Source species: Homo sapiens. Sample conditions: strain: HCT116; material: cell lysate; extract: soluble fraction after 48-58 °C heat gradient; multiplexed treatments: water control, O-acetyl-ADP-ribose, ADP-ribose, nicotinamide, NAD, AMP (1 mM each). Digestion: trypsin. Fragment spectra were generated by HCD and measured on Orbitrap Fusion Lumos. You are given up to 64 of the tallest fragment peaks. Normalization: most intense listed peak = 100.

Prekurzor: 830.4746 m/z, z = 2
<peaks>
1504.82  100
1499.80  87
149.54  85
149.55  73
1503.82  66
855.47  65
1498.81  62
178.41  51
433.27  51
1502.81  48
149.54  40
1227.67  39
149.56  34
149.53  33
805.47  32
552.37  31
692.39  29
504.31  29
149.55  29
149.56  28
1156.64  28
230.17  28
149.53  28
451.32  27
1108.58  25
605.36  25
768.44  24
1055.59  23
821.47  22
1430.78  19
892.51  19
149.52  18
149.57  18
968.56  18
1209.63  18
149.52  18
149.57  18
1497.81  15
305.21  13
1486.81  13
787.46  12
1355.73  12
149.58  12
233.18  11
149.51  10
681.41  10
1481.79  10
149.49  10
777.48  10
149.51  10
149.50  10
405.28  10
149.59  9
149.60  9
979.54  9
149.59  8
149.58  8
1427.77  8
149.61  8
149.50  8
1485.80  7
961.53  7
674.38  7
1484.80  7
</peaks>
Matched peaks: y(1) +K(tmtpro) at 451.32, y(2) +T at 552.37, y(3) +E at 681.41, y(4) +S at 768.44, y(5) +S at 855.47, y(6) +I at 968.56, y(7) +S at 1055.59, y(8) +T at 1156.64, y(9) +A at 1227.67, b(1) +(tmtpro)-Q at 433.27, b(2) +A at 504.31, b(3) +T at 605.36, b(4) +S at 692.39, b(5) +I at 805.47, b(6) +S at 892.51, b(7) +S at 979.54, b(8) +E at 1108.58, b(9) +T at 1209.63, b(4)-H2O at 674.38, b(5)-H2O at 787.46, b(7)-H2O at 961.53, a(1) at 405.28, a(5) at 777.48, precursor-H2O^2+ at 821.47, cleaved tag at 305.21
ID: (tmtpro)-QATSISSETK(tmtpro) (0.99)
Chemical formula: C58[13C]14H124N14[15N]4O25
Calculated monoisotopic mass: 1658.9336 Da
Error: +0.6 ppm
Share of listed intensity explained: 35%
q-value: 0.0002
Source protein: DNA mismatch repair protein Msh6 (MSH6, P52701)
Neutral mass: 1658.935 Da